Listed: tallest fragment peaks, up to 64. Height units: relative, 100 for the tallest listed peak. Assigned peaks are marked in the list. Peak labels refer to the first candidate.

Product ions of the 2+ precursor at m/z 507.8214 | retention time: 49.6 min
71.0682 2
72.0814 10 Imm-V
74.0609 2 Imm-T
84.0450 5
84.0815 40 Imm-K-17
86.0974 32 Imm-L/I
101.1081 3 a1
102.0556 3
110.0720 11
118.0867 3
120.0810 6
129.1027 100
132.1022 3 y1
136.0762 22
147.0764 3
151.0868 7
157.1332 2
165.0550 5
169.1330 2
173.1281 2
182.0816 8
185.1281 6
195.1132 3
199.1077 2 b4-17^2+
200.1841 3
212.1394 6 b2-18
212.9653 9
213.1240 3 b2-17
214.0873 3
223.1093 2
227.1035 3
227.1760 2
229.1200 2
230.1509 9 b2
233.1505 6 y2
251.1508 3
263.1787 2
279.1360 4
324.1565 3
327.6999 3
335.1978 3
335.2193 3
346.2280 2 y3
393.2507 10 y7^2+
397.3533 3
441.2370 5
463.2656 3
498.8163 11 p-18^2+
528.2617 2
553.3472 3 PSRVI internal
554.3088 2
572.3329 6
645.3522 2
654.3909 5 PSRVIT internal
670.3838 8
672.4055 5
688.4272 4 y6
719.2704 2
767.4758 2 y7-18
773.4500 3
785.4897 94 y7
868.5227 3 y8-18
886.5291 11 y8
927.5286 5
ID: KTPSRVITL, probability 99%
Chemical formula: C45H83N13O13; Precursor error: +4.8 ppm; Cleavages seen: 6 of 8; Organism: Homo sapiens; Residues whose order the peaks leave open: S4-V6

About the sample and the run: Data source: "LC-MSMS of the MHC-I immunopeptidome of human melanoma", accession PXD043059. In terms of species, the sample is from Homo sapiens. Conditions of this sample: extract: MHC class I immunoprecipitated peptides. Keep in mind that nobody digested this sample with a protease before measuring it. The mass spectrometer was orbitrap.